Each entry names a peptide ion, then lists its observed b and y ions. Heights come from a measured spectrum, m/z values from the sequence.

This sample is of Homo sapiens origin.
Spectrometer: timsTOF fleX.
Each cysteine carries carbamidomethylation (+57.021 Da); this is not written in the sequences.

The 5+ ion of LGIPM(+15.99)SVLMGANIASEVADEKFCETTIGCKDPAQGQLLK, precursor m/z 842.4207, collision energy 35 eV
958.51:73.5% <b9>;
1015.53:82.4% <b10>;
1033.51:80.9% <y18^2>;
1086.57:66.2% <b11>;
1200.61:36.8% <b12>;
1225.59:100.0% <b23^2>

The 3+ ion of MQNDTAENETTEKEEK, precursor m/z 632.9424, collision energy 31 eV
790.30:46.1% <b7>;
864.43:25.0% <y7>;
875.86:100.0% <b15^2>;
883.39:94.2% <y15^2>;
904.35:48.1% <b8>;
993.47:50.0% <y8>;
1107.52:44.2% <y9>

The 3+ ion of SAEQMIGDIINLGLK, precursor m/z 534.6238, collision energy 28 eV
832.35:57.5% <b8>;
885.54:74.5% <y8>;
942.56:100.0% <y9>;
945.43:53.2% <b9>;
1055.65:91.5% <y10>

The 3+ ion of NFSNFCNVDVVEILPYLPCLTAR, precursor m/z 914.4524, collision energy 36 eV
770.29:100.0% <b6>;
993.52:13.4% <y8>;
1090.57:31.7% <y9>;
1098.43:36.6% <b9>;
1197.50:29.3% <b10>;
1296.57:17.1% <b11>

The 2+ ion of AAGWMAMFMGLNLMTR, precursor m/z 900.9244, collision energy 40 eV
935.48:100.0% <y8>;
997.41:72.7% <b9>;
1082.55:63.6% <y9>;
1167.51:45.5% <b11>;
1213.59:49.1% <y10>